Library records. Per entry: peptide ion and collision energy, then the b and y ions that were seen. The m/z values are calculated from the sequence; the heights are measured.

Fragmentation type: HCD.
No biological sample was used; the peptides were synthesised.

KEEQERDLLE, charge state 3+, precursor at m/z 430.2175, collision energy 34
-----
148.060 <1000> <y1>
258.145 <35> <b2>
261.145 <49> <y2>
387.187 <17> <b3>
400.698 <24> <b6^2>
458.212 <983> <b7^2>
489.255 <4> <y4>
514.754 <346> <b8^2>
515.246 <182> <b4>
571.296 <48> <b9^2>
800.390 <6> <b6>
915.417 <45> <b7>
1028.501 <40> <b8>
-----

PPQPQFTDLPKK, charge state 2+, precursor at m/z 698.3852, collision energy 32
-----
147.113 <170> <y1>
195.113 <38> <b2>
275.208 <104> <y2>
323.171 <386> <b3>
372.261 <645> <y3>
420.224 <10> <b4>
485.345 <518> <y4>
537.303 <125> <y9^2>
548.283 <71> <b5>
600.372 <36> <y5>
601.332 <28> <y10^2>
649.859 <239> <y11^2>
695.351 <61> <b6>
701.419 <83> <y6>
796.399 <62> <b7>
848.488 <65> <y7>
911.426 <1000> <b8>
976.546 <37> <y8>
1024.510 <639> <b9>
1073.599 <758> <y9>
1201.658 <36> <y10>
1249.658 <74> <b11>
1298.710 <74> <y11>
-----

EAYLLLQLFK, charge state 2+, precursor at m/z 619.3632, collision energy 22
-----
147.113 <184> <y1>
201.087 <156> <b2>
294.181 <176> <y2>
364.150 <225> <b3>
407.265 <295> <y3>
477.234 <207> <b4>
519.323 <270> <y8^2>
535.324 <785> <y4>
590.318 <192> <b5>
648.408 <1000> <y5>
703.403 <280> <b6>
761.492 <693> <y6>
874.576 <277> <y7>
944.545 <99> <b8>
1037.639 <226> <y8>
-----

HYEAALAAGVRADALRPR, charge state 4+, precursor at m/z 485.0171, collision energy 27
-----
175.119 <87> <y1>
272.172 <86> <y2>
301.130 <405> <b2>
306.701 <657> <y5^2>
378.687 <49> <b7^2>
430.172 <61> <b3>
455.941 <45> <y13^3>
503.299 <449> <y15^3>
546.313 <927> <y16^3>
555.828 <90> <y10^2>
572.246 <174> <b5>
591.347 <134> <y11^2>
600.667 <1000> <y17^3>
605.820 <70> <b12^2>
626.865 <304> <y12^2>
663.333 <421> <b13^2>
683.407 <148> <y13^2>
685.330 <69> <b6>
718.926 <183> <y14^2>
754.444 <184> <y15^2>
755.394 <65> <b15^2>
-----

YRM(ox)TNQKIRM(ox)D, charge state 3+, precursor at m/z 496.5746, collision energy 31
-----
134.045 <31> <y1>
234.107 <13> <b3^2>
281.080 <42> <y2>
284.631 <21> <b4^2>
320.172 <84> <b2>
339.684 <76> <y5^2>
341.652 <153> <b5^2>
403.713 <42> <y6^2>
405.682 <61> <b6^2>
437.181 <293> <y3>
460.735 <65> <y7^2>
467.207 <69> <b3>
469.729 <39> <b7^2>
526.271 <50> <b8^2>
550.265 <1000> <y4>
568.255 <217> <b4>
584.776 <32> <y9^2>
604.322 <22> <b9^2>
662.827 <34> <y10^2>
678.360 <382> <y5>
682.298 <412> <b5>
806.419 <80> <y6>
810.356 <220> <b6>
-----

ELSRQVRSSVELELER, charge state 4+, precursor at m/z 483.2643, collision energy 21
-----
175.119 <74> <y1>
209.126 <56> <y3^2>
243.134 <59> <b2>
273.648 <25> <y4^2>
304.162 <144> <y2>
330.190 <111> <y5^2>
348.525 <2> <b9^3>
381.547 <3> <b10^3>
394.711 <6> <y6^2>
417.246 <483> <y3>
424.562 <35> <b11^3>
435.251 <2> <b7^2>
444.245 <2> <y7^2>
462.256 <6> <b12^3>
478.767 <11> <b8^2>
505.270 <13> <b13^3>
522.283 <39> <b9^2>
531.277 <2> <y9^2>
546.288 <392> <y4>
563.308 <203> <y14^3>
571.817 <247> <b10^2>
601.002 <3> <y15^3>
609.328 <3> <y10^2>
614.326 <2> <b5>
636.339 <1000> <b11^2>
659.372 <139> <y5>
692.881 <389> <b12^2>
722.891 <2> <y12^2>
757.402 <124> <b13^2>
788.415 <12> <y6>
813.944 <2> <b14^2>
-----

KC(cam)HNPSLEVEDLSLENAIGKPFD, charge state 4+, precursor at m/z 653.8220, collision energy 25
-----
134.045 <115> <y1>
281.113 <33> <y2>
338.687 <78> <y6^2>
362.663 <31> <b6^2>
378.166 <413> <y3>
419.205 <45> <b7^2>
426.192 <32> <b3>
431.227 <52> <y8^2>
483.727 <92> <b8^2>
495.748 <55> <y9^2>
503.905 <84> <b13^3>
506.261 <79> <y4>
533.261 <118> <b9^2>
540.235 <42> <b4>
541.600 <16> <b14^3>
552.290 <25> <y10^2>
563.282 <1000> <y5>
584.614 <121> <b15^3>
597.782 <86> <b10^2>
622.628 <59> <b16^3>
646.307 <452> <b17^3>
655.296 <338> <b11^2>
676.366 <682> <y6>
711.838 <365> <b12^2>
755.354 <626> <b13^2>
811.896 <281> <b14^2>
837.404 <28> <b7>
861.446 <236> <y8>
876.417 <441> <b15^2>
933.439 <240> <b16^2>
966.446 <33> <b8>
968.957 <315> <b17^2>
990.489 <95> <y9>
1025.499 <63> <b18^2>
1054.010 <34> <b19^2>
-----

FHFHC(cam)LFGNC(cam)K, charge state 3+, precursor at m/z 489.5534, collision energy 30
-----
147.113 <96> <y1>
285.135 <810> <b2>
307.143 <234> <y2>
313.142 <52> <y5^2>
365.150 <419> <b5^2>
421.186 <116> <y3>
421.692 <194> <b6^2>
432.203 <174> <b3>
449.699 <33> <y7^2>
478.208 <643> <y4>
495.226 <54> <b7^2>
518.229 <189> <y8^2>
523.737 <37> <b8^2>
569.262 <191> <b4>
580.758 <34> <b9^2>
591.763 <248> <y9^2>
625.276 <1000> <y5>
660.292 <172> <y10^2>
729.293 <174> <b5>
738.360 <247> <y6>
842.377 <98> <b6>
898.391 <235> <y7>
1035.450 <47> <y8>
1046.467 <11> <b8>
-----

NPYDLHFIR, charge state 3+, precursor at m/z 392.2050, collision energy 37
-----
175.119 <474> <y1>
218.139 <6> <y3^2>
286.669 <746> <y4^2>
288.203 <286> <y2>
343.211 <88> <y5^2>
400.724 <102> <y6^2>
435.271 <1000> <y3>
482.256 <12> <y7^2>
572.330 <395> <y4>
685.414 <112> <y5>
800.441 <85> <y6>
963.505 <29> <y7>
-----

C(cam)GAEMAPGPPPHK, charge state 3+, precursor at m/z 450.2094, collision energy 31
-----
147.113 <317> <y1>
218.059 <119> <b2>
284.172 <127> <y2>
288.169 <358> <y5^2>
289.096 <274> <b3>
365.206 <478> <y7^2>
381.224 <156> <y3>
418.139 <437> <b4>
478.277 <568> <y4>
549.180 <223> <b5>
575.330 <1000> <y5>
620.217 <134> <b6>
632.352 <536> <y6>
729.404 <569> <y7>
800.441 <23> <y8>
-----

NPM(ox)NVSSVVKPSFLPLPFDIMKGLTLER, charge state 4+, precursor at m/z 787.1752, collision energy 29
-----
175.119 <72> <y1>
212.103 <84> <b2>
359.138 <89> <b3>
408.751 <74> <y7^2>
417.246 <104> <y3>
473.181 <61> <b4>
473.927 <19> <y12^3>
474.271 <65> <y8^2>
518.293 <50> <y4>
530.813 <86> <y9^2>
543.973 <67> <y14^3>
572.250 <166> <b5>
581.667 <13> <y15^3>
585.303 <13> <b11^2>
588.326 <31> <y10^2>
631.377 <40> <y5>
659.282 <28> <b6>
661.860 <13> <y11^2>
688.399 <318> <y6>
692.052 <322> <y18^3>
702.353 <34> <b13^2>
710.387 <563> <y12^2>
734.750 <176> <y19^3>
746.314 <33> <b7>
766.929 <162> <y13^2>
767.773 <46> <y20^3>
800.796 <34> <y21^3>
807.421 <36> <b15^2>
815.455 <1000> <y14^2>
829.806 <82> <y22^3>
845.382 <93> <b8>
858.817 <357> <y23^3>
863.963 <44> <b16^2>
871.997 <127> <y15^2>
891.840 <94> <y24^3>
929.854 <180> <y25^3>
944.451 <156> <b9>
945.531 <114> <y16^2>
947.534 <95> <y8>
978.866 <75> <y26^3>
986.024 <18> <b18^2>
989.048 <59> <y17^2>
1037.574 <655> <y18^2>
1043.537 <26> <b19^2>
1060.618 <42> <y9>
1072.546 <29> <b10>
1101.621 <41> <y19^2>
1175.645 <31> <y10>
1322.714 <18> <y11>
1419.766 <89> <y12>
1421.766 <25> <b26^2>
1516.783 <18> <b14>
1629.903 <43> <y14>
-----